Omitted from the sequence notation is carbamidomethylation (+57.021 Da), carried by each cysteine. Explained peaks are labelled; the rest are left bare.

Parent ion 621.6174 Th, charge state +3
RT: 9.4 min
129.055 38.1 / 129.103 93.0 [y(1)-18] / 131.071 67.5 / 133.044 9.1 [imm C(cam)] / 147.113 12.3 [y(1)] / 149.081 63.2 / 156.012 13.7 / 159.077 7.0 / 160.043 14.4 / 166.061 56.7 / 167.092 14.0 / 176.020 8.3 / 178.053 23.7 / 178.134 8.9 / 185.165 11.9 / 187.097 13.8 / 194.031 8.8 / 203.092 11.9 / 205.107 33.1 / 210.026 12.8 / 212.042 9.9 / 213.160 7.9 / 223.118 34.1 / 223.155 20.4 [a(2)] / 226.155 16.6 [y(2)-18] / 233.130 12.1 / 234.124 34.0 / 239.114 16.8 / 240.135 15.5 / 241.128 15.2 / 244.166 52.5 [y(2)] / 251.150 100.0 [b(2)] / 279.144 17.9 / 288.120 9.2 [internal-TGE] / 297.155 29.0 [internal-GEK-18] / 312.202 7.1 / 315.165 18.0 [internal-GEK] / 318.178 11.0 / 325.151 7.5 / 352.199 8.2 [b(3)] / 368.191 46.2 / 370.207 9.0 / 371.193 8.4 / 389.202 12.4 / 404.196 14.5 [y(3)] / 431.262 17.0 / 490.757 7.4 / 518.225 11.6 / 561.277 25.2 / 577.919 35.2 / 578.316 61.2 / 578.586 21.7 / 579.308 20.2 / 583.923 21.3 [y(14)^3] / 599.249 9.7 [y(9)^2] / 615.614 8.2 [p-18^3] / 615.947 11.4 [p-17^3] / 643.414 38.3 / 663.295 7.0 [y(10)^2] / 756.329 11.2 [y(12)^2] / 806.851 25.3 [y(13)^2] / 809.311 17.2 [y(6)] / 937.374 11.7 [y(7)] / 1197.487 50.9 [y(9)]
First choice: IHTGEKPYQCNMCPK (very high)
Modifications: only the fixed ones
Monoisotopic mass: 1861.8273 Da
Precursor error: +1.6 ppm
Share of listed intensity explained: 38%
Cleavages seen: 10 of 14
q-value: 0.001
Species: Mus musculus
Measured neutral mass: 1861.830 Da
Order taken from the database: G4-E5, P7-Y8, C10-M12

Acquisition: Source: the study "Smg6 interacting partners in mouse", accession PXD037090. Organism(s): Mus musculus. Adult mouse testis lysate in nondenaturing buffer; IP with anti-SMG6, anti-SMG7 or rabbit IgG on Dynabeads Protein G; washed; nanoLC (C18, 30 min gradient) Orbitrap MS with HCD data-dependent acquisition. Sample conditions: material: testis lysate; treatment: immunoprecipitation with anti-SMG6. Proteolysis was carried out with trypsin. Spectra were recorded on LTQ Orbitrap Elite using HCD fragmentation.